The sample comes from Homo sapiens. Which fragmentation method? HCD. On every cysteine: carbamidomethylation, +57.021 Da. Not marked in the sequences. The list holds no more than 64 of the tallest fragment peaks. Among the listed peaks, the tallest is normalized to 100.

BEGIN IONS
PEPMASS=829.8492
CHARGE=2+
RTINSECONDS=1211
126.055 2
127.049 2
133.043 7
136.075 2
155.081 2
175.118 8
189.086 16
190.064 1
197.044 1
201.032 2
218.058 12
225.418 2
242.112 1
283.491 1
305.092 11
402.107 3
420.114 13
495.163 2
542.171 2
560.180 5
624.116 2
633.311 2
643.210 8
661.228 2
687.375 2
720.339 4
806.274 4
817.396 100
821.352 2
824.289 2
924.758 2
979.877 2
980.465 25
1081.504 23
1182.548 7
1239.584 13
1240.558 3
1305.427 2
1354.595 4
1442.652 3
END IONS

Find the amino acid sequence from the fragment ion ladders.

Taking the precursor at m/z 829.8492 with its charge of 2+, we get a neutral mass of 1657.684 Da.

Series: y; read from: C-terminus; start: water plus a proton (19.018):
y1 175.118: +156.100 = R
y? 633.311: +458.193 = an unassigned stretch
y? 720.339: +87.028 = S
y? 817.396: +97.057 = P
y? 980.465: +163.069 = Y
y? 1081.504: +101.039 = T
y? 1182.548: +101.044 = T
y? 1239.584: +57.036 = G
y? 1354.595: +115.011 = D
End of the y ladder to MH+: 304.10 = an unassigned stretch

The b ladder begins at 1.007 (a proton) and is read from the N-terminus:
b2 218.058: +217.051 = a gap consistent with C(+57.02) + G
b3 305.092: +87.034 = S
b4 420.114: +115.022 = D

Reading, N- to C-terminus: (217.051 Da)SDGTTYPS(458.193 Da)R (unresolved stretches are given as masses).

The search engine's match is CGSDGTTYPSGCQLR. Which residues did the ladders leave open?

C(cam)G accounts for the 217.051 gap (calc. 217.052).
GC(cam)QL accounts for the 458.193 gap (calc. 458.195).
The whole peptide comes to 1657.682 Da, against 1657.684 measured.

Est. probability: 0.99
What each peak is:
175.12 y1
633.31 y5
720.34 y6
817.40 y7
980.47 y8
1081.50 y9
1182.55 y10
1239.58 y11
1354.60 y12
218.06 b2
305.09 b3
420.11 b4
402.11 b4-H2O
560.18 b6-H2O
661.23 b7-H2O
824.29 b8-H2O
133.04 a1
190.06 a2
242.11 internal PSG
136.08 Imm-Y